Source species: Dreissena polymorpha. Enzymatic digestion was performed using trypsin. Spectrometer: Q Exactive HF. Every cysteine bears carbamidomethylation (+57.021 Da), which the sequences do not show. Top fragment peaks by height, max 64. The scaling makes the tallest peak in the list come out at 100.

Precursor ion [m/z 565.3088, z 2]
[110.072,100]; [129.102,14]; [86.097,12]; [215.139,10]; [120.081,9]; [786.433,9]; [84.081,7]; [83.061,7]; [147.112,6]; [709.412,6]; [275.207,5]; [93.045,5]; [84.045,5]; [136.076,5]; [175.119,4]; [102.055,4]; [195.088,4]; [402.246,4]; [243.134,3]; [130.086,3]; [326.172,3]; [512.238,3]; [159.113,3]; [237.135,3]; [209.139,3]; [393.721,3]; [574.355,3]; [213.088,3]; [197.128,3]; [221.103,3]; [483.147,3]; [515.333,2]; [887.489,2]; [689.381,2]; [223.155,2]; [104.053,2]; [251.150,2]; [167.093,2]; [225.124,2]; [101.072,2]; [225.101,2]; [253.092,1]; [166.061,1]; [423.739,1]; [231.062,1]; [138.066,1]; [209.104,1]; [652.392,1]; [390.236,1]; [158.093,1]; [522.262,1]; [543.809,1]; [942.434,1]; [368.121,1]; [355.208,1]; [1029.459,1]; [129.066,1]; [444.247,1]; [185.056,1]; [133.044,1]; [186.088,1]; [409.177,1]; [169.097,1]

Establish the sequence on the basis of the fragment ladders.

Precursor (2+) at m/z 565.3088: neutral mass 1128.603 Da.

y ions, from the C-terminus, starting at water plus a proton (19.018):
y1 147.112: +128.094 = K
y2 275.207: +128.095 = K
y3 390.236: +115.029 = D
y5 574.355: +184.119 = possibly A + L/I
y6 689.381: +115.026 = D
y7 786.433: +97.052 = P
y8 887.489: +101.056 = T
From the final y ion to the whole peptide (MH+): 242.12 = possibly E + L/I, or K + N, or N + Q

That gives <gap 242.12>TPD<gap 184.119>DKK; these steps do not settle the rest.

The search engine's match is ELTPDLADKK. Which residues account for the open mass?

The gap of 242.12 is EL, calculated 242.127.
The gap of 184.119 is LA, calculated 184.121.
Its calculated mass is 1128.603 Da, and the precursor gives 1128.603.

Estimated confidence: very strong, 99%
Annotated peaks:
84.045  Imm-E-H2O
84.081  Imm-K-NH3
86.097  Imm-L/I
102.055  a1
129.102  y1-H2O
130.086  y1-NH3
147.112  y1
215.139  a2
225.124  b2-H2O
243.134  b2
275.207  y2
326.172  b3-H2O
390.236  y3
393.721  y7^2+
444.247  y8^2+
512.238  PDLAD internal
574.355  y5
689.381  y6
786.433  y7
887.489  y8